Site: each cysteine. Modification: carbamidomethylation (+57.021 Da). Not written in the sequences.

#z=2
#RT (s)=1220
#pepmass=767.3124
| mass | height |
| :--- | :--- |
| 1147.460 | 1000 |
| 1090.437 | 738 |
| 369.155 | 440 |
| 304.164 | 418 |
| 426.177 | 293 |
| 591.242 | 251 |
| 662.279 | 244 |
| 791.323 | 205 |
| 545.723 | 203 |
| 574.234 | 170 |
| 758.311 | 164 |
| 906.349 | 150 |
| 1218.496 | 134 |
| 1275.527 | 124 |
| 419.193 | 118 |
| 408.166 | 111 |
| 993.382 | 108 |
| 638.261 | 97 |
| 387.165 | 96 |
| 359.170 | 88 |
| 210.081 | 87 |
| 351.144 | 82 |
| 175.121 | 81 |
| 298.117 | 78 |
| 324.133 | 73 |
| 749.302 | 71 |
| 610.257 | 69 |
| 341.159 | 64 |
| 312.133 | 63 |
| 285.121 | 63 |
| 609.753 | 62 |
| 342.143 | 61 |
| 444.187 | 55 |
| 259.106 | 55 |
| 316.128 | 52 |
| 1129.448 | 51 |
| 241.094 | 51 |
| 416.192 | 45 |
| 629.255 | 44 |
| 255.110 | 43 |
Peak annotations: 175.121 [y1]; 304.164 [y2]; 419.193 [y3]; 591.242 [y5]; 662.279 [y6]; 791.323 [y7]; 906.349 [y8]; 993.382 [y9]; 1090.437 [y10]; 545.723 [y10++]; 1147.460 [y11]; 574.234 [y11++]; 1218.496 [y12]; 609.753 [y12++]; 1275.527 [y13]; 638.261 [y13++]; 259.106 [b4]; 316.128 [b5]; 387.165 [b6]; 444.187 [b7]; 1129.448 [y11-H2O]; 629.255 [y13-H2O++]; 241.094 [b4-H2O]; 298.117 [b5-H2O]; 369.155 [b6-H2O]; 426.177 [b7-H2O]; 359.170 [a6]; 416.192 [a7]; 758.311 [precursor-H2O++]; 610.257 [y12++ M+1]
Leading candidate: GGGSGAGPSDEAGDDER - 99%
Elemental formula: C57H88N20O30; Calculated monoisotopic mass: 1532.5975 Da; Error: +8.3 ppm; Backbone bonds with an ion: 12 of 16; Protein: Voltage-gated potassium channel KCNC4 (KCNC4, Q03721); Position in protein: 166-182; Organism: Homo sapiens; Precursor neutral mass: 1532.610 Da

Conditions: The origin of the sample is Homo sapiens. Fragmentation: HCD.